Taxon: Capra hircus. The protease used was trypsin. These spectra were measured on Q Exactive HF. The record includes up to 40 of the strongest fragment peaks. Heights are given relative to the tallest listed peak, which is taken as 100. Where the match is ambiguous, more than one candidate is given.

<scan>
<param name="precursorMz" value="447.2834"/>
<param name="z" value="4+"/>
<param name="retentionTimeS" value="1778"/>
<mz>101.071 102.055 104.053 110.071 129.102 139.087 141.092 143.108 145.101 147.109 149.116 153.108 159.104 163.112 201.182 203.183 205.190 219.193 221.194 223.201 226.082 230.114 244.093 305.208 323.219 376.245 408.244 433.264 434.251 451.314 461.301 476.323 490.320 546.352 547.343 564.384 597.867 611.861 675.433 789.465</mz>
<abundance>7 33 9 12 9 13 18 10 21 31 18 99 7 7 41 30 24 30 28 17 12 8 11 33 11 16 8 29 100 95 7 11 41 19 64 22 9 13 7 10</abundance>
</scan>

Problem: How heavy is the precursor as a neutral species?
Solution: First m/z − 1.00728, then × 4: 1785.104 Da.

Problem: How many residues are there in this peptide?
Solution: The peptide has 7 residues.

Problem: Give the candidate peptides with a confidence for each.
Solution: (itraq8)-ELK(itraq8)NEIK(itraq8)
How sure: 0.95
Runners-up: -

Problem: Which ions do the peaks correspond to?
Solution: 102.055 (imm(E)), 305.208 (cleaved tag), 434.251 (b1+), 451.314 (y1+), 490.320 (b3++), 611.861 (b5++), 675.433 (y3-H2O+), 789.465 (y4-H2O+)

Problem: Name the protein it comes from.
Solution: General vesicular transport factor p115 (USO1, A0A452EJA3), residues 869 to 875; the same sequence is also encoded elsewhere (other genes: 5).

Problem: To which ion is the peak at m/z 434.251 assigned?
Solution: m/z 434.251 is due to b1+, that is, the first residue (E), charge 1+.

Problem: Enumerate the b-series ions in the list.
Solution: b1, b3 and b5.

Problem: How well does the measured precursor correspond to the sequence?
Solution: m/z (calc) = 447.2855; error = -4.6 ppm.